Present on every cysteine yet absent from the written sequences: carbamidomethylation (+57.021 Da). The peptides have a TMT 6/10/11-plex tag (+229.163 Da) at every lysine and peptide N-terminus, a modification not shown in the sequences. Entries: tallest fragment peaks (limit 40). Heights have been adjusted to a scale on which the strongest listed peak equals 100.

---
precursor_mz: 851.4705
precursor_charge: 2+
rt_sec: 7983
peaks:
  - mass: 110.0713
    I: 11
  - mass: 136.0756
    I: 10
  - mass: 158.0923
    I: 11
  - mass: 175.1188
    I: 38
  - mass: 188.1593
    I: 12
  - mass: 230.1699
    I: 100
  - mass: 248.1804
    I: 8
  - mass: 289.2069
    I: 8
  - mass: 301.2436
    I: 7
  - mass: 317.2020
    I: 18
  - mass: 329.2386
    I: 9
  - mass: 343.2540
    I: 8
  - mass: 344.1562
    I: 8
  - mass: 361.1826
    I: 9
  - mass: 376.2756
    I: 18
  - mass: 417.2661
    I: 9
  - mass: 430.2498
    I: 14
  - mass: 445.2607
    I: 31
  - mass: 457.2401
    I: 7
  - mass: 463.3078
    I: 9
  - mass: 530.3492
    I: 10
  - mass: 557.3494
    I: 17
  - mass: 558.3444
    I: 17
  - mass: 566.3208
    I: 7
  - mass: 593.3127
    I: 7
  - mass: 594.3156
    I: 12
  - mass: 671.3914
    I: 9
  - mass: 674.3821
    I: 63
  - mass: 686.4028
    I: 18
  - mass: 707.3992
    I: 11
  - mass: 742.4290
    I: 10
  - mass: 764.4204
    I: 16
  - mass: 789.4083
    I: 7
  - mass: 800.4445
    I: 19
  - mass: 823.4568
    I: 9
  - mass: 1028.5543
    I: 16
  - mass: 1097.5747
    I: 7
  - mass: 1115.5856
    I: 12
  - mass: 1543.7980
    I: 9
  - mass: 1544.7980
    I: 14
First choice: SQLQNLDSLIGER
Estimated probability: 0.99
Chemical formula: C69[13C]4H125N20[15N]O25
Precursor mass error: +0.3 ppm
Matched intensity: 64%
Observed mass: 1700.926 Da
Annotation: cleaved tag 230.1699, y6 674.3821, y1 175.1188, b2 445.2607, b5 800.4445, b1 317.2020, b4 686.4028, b3 558.3444, b7 1028.5543, b8 1115.5856, y1-NH3 158.0923, a3 530.3492, y3 361.1826, a2 417.2661, a1 289.2069, y3-NH3 344.1562, y4-NH3 457.2401, b8-H2O 1097.5747, y7 789.4083

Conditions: Derived from Sus scrofa domesticus. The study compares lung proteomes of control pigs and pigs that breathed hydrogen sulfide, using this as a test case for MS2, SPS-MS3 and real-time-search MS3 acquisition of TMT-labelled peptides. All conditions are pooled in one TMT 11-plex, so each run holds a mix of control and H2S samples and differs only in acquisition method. Sample details: material: lung tissue; tmt mix: control and hydrogen sulfide inhalation lung samples; fraction: fraction 4. Proteolytic enzyme: trypsin. Instrument: Orbitrap Fusion Lumos (fragmentation by HCD).